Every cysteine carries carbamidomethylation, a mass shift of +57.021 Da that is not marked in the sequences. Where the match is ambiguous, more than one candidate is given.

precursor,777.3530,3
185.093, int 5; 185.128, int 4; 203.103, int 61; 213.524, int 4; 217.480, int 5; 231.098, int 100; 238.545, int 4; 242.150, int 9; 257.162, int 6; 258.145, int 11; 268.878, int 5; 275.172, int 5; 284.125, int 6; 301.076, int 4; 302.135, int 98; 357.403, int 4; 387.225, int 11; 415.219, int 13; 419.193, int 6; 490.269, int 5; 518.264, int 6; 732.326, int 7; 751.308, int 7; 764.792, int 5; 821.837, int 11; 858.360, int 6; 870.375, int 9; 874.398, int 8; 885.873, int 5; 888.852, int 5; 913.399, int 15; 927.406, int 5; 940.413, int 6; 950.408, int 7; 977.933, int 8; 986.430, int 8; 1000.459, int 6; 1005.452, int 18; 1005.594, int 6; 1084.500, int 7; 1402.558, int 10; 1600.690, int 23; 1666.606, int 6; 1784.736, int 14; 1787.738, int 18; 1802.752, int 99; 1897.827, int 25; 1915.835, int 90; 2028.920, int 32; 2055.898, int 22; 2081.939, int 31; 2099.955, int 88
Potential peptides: unknown

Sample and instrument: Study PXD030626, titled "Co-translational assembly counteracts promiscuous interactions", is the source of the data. The sample was prepared from Saccharomyces cerevisiae. Conditions of this sample: material: affinity pull-down eluate. Digestion: trypsin. The instrument in this experiment was Orbitrap Fusion Lumos. Where isotope peaks gave a fragment's charge, it was converted to its singly charged m/z.